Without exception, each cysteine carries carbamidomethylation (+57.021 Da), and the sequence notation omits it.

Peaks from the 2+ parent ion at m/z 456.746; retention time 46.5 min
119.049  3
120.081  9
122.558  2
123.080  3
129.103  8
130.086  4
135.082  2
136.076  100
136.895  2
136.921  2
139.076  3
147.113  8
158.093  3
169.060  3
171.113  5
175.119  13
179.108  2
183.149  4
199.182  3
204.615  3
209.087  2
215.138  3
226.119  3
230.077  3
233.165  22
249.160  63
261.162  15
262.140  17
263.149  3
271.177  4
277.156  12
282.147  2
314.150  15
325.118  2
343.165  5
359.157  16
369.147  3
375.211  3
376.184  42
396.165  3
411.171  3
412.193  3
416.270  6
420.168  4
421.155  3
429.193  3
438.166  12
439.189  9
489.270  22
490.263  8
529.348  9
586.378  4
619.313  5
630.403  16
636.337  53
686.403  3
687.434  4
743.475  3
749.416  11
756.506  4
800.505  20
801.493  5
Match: YLFINDK
Match confidence: 0.99
Lower-ranked matches: none close
Formula: C44H65N9O12
Calculated mass: 911.4753 Da
Backbone bonds with an ion: 6 of 6
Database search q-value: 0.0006
Measured neutral mass: 911.477 Da
Fragment ions: 120.081 immonium F; 129.103 y1-18; 130.086 y1-17; 136.076 immonium Y; 147.113 y1; 230.077 internal ND; 233.165 internal LF-28; 249.160 a2; 261.162 internal LF; 262.140 y2; 277.156 b2; 343.165 internal IND; 359.157 y3-17; 375.211 y6^2+; 376.184 y3; 489.270 y4; 619.313 y5-17; 636.337 y5; 749.416 y6

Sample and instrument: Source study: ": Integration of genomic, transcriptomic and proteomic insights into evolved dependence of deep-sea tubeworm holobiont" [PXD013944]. The sample: organism: Paraescarpia echinospica with endosymbiont; material: trophosome; setting: deep-sea cold seep. Peptides were produced with trypsin as the protease. The instrument in this experiment was LTQ Orbitrap.